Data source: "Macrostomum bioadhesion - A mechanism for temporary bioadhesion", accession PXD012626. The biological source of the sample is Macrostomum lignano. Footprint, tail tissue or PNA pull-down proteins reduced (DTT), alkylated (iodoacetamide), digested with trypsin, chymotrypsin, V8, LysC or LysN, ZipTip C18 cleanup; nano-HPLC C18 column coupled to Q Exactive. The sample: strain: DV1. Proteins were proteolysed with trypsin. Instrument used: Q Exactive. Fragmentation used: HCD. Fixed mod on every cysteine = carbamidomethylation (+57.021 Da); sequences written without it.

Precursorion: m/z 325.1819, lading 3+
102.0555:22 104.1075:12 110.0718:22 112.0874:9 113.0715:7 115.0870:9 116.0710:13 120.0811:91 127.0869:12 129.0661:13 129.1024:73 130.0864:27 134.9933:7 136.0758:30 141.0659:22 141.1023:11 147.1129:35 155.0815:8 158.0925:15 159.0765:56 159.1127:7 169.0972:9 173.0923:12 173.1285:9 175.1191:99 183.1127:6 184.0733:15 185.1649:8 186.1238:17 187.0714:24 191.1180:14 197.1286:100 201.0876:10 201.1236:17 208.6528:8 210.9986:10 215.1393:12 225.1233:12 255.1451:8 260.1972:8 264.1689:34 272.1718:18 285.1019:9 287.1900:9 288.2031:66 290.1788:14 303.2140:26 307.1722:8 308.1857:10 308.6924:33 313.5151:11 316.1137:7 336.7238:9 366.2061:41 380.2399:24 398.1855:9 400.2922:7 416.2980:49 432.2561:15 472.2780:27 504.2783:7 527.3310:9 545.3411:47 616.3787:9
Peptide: ELDAELKR
Confidence: 0.99
Modifications: none
Formula: C41H72N12O15
Bond coverage: 6 of 7
Precursor neutral mass: 972.524 Da
Order not shown by the fragments: E1-L2
Fragment matches:
- 102.0555: a1
- 112.0874: imm. R-NH3
- 158.0925: y1-NH3
- 175.1191: y1
- 208.6528: y3^2
- 215.1393: a2
- 225.1233: b2-H2O
- 264.1689: y4-H2O^2
- 303.2140: y2
- 308.6924: y5^2
- 316.1137: internal-DAE
- 366.2061: y6^2
- 416.2980: y3
- 527.3310: y4-H2O
- 545.3411: y4
- 616.3787: y5